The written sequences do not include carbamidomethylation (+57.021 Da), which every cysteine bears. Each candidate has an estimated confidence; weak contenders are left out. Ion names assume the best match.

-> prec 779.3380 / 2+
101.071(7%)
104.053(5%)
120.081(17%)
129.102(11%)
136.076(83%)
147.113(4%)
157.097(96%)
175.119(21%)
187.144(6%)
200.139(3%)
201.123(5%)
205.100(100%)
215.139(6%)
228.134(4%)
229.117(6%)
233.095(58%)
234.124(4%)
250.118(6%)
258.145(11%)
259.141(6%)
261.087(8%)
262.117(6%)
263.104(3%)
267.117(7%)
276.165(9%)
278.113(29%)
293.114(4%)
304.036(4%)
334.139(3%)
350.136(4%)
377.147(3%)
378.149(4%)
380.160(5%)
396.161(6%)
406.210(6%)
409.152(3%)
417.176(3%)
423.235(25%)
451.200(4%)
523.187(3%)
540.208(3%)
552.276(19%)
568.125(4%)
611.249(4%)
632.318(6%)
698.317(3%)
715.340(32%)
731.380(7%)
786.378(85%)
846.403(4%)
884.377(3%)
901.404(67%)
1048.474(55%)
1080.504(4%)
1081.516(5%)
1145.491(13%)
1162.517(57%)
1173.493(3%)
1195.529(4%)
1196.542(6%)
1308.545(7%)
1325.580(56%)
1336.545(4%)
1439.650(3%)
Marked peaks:
y1 +R 175.12
y2 +T 276.17
y3 +F 423.24
y4 +E 552.28
y5 +Y 715.34
y6 +A 786.38
y7 +D 901.40
y8 +F 1048.47
y9 +N 1162.52
y10 +Y 1325.58
b2 +TM 233.10
b3 +Y 396.16
y2-NH3 259.14
y3-NH3 406.21
y5-NH3 698.32
y7-NH3 884.38
y9-NH3 1145.49
y10-NH3 1308.55
b3-H2O 378.15
a2 205.10
internal NF-CO 234.12
internal YN-CO 250.12
internal NF 262.12
internal FD 263.10
internal YN 278.11
internal YE 293.11
internal FDA 334.14
internal DAY 350.14
internal NFD 377.15
internal MYN 409.15
internal YNFD 540.21
Imm-M 104.05
Imm-F 120.08
Imm-Y 136.08
Potential peptides:
#1 TMYNFDAYEFTR (confidence 99%)
Mods: none
Chemical formula: C71H96N16O22S
Calculated monoisotopic mass: 1556.6606 Da
Matched intensity: 77%
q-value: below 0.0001
Organism: Helicobacter cinaedi

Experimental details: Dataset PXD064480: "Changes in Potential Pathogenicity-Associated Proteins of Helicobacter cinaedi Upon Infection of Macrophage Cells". The sample comes from Helicobacter cinaedi CCUG 18818 = ATCC BAA-847. Experimental condition: strain: ATCC BAA-847. The protein sample was treated with trypsin for digestion. Instrument used: Q Exactive HF.